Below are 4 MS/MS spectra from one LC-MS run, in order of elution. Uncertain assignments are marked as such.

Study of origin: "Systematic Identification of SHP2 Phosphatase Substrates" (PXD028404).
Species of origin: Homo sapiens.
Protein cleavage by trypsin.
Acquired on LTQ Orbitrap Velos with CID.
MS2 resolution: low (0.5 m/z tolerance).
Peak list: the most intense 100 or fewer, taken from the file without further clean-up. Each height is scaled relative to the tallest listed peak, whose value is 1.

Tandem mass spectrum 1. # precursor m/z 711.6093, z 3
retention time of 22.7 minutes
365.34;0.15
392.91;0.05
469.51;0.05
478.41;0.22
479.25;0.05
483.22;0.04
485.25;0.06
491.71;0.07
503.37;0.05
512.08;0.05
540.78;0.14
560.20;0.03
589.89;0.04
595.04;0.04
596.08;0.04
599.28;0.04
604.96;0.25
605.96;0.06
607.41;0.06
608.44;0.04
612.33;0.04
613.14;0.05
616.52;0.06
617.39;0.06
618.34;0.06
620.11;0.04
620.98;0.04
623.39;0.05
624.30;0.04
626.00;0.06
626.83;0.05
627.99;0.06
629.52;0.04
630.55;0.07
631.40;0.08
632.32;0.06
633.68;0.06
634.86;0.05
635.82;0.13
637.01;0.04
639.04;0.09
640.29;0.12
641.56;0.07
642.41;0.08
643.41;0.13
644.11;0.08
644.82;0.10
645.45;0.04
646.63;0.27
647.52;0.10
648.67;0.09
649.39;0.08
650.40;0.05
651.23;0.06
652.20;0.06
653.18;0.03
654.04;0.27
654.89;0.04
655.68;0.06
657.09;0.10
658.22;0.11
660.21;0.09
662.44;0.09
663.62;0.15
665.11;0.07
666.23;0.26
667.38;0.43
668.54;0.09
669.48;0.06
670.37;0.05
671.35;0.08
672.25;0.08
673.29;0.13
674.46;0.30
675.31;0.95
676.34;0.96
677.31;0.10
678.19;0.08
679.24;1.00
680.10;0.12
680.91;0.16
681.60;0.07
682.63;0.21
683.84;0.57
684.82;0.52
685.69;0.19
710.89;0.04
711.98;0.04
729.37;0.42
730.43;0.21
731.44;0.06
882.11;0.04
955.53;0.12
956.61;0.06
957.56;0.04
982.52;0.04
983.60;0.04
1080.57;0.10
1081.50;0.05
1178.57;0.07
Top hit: unknown
Neutral mass: 2131.806 Da

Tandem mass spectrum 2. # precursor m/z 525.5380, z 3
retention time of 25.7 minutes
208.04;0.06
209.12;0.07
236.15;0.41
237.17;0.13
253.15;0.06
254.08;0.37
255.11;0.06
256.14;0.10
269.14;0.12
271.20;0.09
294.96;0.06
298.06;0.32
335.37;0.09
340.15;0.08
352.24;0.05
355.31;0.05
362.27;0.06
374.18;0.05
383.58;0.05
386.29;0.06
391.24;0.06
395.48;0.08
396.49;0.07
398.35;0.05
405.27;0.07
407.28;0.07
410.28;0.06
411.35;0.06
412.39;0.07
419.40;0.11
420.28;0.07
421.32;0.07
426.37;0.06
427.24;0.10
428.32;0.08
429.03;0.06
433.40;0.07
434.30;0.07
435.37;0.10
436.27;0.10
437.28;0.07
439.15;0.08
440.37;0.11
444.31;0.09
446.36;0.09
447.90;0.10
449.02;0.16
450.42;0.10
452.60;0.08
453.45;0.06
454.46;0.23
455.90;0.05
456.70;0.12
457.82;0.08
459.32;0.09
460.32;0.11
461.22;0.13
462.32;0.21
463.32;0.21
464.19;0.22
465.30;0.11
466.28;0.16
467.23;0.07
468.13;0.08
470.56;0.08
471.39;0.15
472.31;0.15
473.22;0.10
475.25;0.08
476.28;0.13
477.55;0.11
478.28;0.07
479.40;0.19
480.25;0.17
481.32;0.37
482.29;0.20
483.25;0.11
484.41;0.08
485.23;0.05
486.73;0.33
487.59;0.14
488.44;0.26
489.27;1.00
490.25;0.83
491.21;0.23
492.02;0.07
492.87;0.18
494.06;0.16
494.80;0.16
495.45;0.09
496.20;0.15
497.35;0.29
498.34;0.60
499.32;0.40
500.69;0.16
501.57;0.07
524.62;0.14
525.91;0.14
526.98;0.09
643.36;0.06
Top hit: unassigned
Neutral mass: 1573.592 Da

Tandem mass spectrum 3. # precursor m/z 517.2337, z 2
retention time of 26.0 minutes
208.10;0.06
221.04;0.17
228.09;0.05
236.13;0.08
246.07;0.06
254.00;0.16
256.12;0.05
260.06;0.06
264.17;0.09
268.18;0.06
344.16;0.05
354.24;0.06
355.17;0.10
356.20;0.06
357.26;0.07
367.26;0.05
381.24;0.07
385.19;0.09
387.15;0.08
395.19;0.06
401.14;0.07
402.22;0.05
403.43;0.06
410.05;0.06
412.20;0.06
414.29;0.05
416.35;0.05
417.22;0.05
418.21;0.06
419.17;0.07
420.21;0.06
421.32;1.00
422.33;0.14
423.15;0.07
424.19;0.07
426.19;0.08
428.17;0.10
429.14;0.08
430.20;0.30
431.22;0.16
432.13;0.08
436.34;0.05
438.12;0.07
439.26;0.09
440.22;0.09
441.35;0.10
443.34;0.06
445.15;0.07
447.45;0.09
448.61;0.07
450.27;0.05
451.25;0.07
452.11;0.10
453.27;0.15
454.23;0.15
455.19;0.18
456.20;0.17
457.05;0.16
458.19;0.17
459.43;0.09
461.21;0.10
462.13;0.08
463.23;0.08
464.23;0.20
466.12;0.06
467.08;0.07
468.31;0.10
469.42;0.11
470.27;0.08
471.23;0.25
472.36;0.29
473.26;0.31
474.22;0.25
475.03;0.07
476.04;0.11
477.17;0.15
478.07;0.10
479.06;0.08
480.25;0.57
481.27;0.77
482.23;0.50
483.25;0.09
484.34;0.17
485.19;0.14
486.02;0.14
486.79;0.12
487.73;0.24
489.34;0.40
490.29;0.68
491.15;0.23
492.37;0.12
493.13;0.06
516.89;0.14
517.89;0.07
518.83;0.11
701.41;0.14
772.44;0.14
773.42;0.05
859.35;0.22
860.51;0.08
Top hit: SSSAYT(ph)PLK
Assignment confidence: uncertain, 45%
Lower-ranked matches: SSSAY(ph)TPLK (uncertain, 40%)
Protein's organism: Homo sapiens
Neutral mass: 1032.453 Da
Fragment ions, assuming the first:
260.06,y2
357.26,y3
421.32,y7-18^2
430.20,y7^2
701.41,y5
772.44,y6
773.42,y6 isotope
859.35,y7
860.51,y7 isotope

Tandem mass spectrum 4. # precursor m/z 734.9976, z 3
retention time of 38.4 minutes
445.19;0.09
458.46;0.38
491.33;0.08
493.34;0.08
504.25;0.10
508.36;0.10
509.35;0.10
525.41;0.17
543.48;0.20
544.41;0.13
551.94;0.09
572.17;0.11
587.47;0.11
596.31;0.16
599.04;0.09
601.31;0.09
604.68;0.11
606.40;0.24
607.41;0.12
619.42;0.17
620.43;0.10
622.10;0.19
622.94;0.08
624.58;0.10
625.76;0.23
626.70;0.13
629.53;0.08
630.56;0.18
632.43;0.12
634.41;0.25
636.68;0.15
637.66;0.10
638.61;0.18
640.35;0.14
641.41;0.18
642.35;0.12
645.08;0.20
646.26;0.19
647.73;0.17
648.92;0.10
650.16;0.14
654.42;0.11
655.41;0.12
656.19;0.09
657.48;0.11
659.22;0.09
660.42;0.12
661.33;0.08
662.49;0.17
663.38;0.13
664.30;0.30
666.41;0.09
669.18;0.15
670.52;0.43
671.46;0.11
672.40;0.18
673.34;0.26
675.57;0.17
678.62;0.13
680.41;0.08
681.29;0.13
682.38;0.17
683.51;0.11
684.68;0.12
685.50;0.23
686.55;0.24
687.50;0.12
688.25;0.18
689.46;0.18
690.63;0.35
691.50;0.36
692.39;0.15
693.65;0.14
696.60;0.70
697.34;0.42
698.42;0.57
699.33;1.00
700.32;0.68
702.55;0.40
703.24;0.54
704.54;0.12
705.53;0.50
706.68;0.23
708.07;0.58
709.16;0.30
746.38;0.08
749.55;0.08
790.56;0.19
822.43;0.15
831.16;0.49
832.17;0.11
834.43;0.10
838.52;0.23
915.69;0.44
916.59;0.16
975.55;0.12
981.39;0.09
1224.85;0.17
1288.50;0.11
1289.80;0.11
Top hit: TPESQPDT(ph)PPGTPLVSQDEK
Assignment confidence: uncertain, 50%
Lower-ranked matches: T(ph)PESQPDTPPGTPLVSQDEK (outside chance, 10%); TPES(ph)QPDTPPGTPLVSQDEK (outside chance, 5%); something unlisted (outside chance, 35%)
Neutral mass: 2201.971 Da
Fragment ions, assuming the first:
458.46,y8^2
525.41,b5-18
543.48,b5
606.40,y5
607.41,y5 isotope
634.41,y12^2
640.35,b6
693.65,b13^2
702.55,precursor-98^3
705.53,y6
706.68,y6 isotope
831.16,y15^2
838.52,b8-98
915.69,y8
916.59,y8 isotope
1288.50,b12